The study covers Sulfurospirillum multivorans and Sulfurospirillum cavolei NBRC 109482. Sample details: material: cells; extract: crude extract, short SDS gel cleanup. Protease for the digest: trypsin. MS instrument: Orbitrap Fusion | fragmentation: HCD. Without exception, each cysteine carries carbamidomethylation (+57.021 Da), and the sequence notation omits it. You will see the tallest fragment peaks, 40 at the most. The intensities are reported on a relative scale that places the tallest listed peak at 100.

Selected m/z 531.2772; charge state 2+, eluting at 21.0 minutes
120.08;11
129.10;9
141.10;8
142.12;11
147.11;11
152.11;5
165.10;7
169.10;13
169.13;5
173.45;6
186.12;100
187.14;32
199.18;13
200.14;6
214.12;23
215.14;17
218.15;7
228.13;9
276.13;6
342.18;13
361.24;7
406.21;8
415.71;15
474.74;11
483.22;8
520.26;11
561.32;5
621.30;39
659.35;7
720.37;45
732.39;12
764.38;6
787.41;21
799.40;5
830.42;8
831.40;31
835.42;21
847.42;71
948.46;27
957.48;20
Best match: NVQVTNGMAK
Est. probability: 0.99
Alternative assignments: -
PTMs: none
Calculated mass: 1060.5335 Da
Matched intensity: 48%
Bonds covered: 7 of 9
Measured neutral mass: 1060.540 Da
Residues whose order the peaks leave open: N1-V2, G7-M8
Peak labels:
120.08;11 unassigned
129.10;9 y1-H2O
141.10;8 unassigned
142.12;11 unassigned
147.11;11 y1
152.11;5 unassigned
165.10;7 unassigned
169.10;13 unassigned
169.13;5 unassigned
173.45;6 unassigned
186.12;100 a2
187.14;32 unassigned
199.18;13 unassigned
200.14;6 y2-H2O
214.12;23 b2
215.14;17 unassigned
218.15;7 y2
228.13;9 internal VQ
276.13;6 unassigned
342.18;13 b3
361.24;7 unassigned
406.21;8 y4
415.71;15 y8-H2O^2+
474.74;11 unassigned
483.22;8 unassigned
520.26;11 y5
561.32;5 unassigned
621.30;39 y6
659.35;7 unassigned
720.37;45 y7
732.39;12 unassigned
764.38;6 unassigned
787.41;21 unassigned
799.40;5 unassigned
830.42;8 y8-H2O
831.40;31 y8-NH3
835.42;21 unassigned
847.42;71 unassigned
948.46;27 unassigned
957.48;20 unassigned